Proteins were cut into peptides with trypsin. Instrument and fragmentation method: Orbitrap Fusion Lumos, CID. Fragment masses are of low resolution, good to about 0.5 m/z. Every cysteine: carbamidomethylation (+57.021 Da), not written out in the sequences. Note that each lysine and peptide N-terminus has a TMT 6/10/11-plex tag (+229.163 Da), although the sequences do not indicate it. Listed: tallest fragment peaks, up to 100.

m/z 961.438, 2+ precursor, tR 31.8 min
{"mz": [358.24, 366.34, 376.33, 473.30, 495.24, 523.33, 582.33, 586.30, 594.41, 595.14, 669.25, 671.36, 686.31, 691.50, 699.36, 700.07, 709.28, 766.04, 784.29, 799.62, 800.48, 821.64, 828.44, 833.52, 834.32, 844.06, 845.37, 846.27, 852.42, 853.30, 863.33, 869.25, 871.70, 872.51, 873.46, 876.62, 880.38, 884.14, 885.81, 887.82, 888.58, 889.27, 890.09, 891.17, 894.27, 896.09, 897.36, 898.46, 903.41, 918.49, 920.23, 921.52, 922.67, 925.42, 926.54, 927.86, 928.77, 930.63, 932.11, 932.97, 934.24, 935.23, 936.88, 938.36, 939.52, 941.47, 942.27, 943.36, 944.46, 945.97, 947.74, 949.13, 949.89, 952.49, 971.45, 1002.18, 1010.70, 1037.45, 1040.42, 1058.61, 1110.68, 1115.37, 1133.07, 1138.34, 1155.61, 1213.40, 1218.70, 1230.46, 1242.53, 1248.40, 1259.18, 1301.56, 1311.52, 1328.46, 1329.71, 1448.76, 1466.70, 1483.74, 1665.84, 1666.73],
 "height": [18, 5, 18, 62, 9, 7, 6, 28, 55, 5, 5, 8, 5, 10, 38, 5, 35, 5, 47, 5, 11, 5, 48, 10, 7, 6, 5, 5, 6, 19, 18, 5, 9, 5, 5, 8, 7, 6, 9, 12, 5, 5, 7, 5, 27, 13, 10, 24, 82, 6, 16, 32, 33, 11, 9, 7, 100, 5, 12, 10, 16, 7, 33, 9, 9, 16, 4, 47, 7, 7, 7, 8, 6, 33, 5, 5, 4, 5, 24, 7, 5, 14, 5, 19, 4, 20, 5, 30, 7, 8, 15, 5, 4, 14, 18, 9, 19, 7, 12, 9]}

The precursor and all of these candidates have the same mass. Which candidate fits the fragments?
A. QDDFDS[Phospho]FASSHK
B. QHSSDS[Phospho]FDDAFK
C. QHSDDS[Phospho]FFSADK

Candidate B, QHSSDS[Phospho]FDDAFK. Matching the b and y ions to the spectrum gives 4 for A, 14 for B and 6 for C.

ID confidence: 95%
Fragment ions: y3 (594.41), b5 (784.29), y4 (709.28), prec-H2O²⁺ (952.49), b9-H3PO4 (1230.46), y7-H3PO4 (1040.42), b8 (1213.40), y7 (1138.34), y11-H3PO4 (1466.70), b6-H3PO4 (853.30), b1 or y1-H2O (358.24), y1 (376.33), y10-H3PO4 (1329.71), b6-NH3 (934.24), b9 (1328.46), b8-H3PO4 (1115.37), b2 (495.24), b11-H3PO4 (1448.76), y9-H3PO4 (1242.53), y2 (523.33), b6-NH3 M+1 (935.23), b3 (582.33), b10-H3PO4 (1301.56), b4 (669.25), y6 (971.45), b9-NH3 (1311.52), y8-H3PO4 (1155.61)